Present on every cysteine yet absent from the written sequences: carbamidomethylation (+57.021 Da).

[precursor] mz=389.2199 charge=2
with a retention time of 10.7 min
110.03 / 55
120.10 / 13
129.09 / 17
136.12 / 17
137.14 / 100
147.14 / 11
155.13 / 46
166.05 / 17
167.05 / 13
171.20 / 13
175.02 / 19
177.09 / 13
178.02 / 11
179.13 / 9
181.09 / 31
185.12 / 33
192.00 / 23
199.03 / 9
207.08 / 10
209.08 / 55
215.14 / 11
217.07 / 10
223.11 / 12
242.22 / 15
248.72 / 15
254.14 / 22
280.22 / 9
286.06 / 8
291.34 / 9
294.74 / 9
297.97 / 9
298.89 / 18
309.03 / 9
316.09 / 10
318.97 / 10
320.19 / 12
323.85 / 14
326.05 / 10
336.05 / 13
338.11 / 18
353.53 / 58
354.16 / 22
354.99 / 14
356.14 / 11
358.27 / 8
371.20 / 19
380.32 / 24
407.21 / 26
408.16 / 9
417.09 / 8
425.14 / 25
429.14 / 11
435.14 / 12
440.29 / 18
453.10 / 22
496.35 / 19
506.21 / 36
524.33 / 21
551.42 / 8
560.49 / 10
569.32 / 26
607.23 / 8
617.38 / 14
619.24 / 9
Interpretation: AHESVVK[Label:13C(6)15N(2)] - 99%
Molecular formula: C27[13C]6H56N8[15N]2O11; Calculated monoisotopic mass: 776.4272 Da; Precursor error: -2.5 ppm; Explained intensity: 39%; From protein: Cytochrome c oxidase subunit 4 isoform 1, mitochondrial (COX4I1, P13073); Protein positions: 23-29; Measured neutral mass: 776.425 Da
Annotated peaks: 155.13 (y1); 254.14 (y2); 440.29 (y4); 569.32 (y5); 209.08 (b2); 338.11 (b3); 425.14 (b4); 137.14 (y1-H2O); 320.19 (b3-H2O); 506.21 (b5-H2O); 181.09 (a2); 380.32 (p-H2O 2+); 110.03 (immonium H)

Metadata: Sample source (organism): Homo sapiens. Sample conditions: strain: HEK293 Flp-In T-REx; material: whole cell lysate; medium: SILAC DMEM high glucose with 10% dialyzed FBS; time: 72 h after siRNA transfection; silac mix: TRABD siRNA versus non-targeting siRNA. enzyme=trypsin. The instrument was Orbitrap Ascend, and the fragmentation method was HCD. Expect fragment mass errors of up to 0.5 m/z.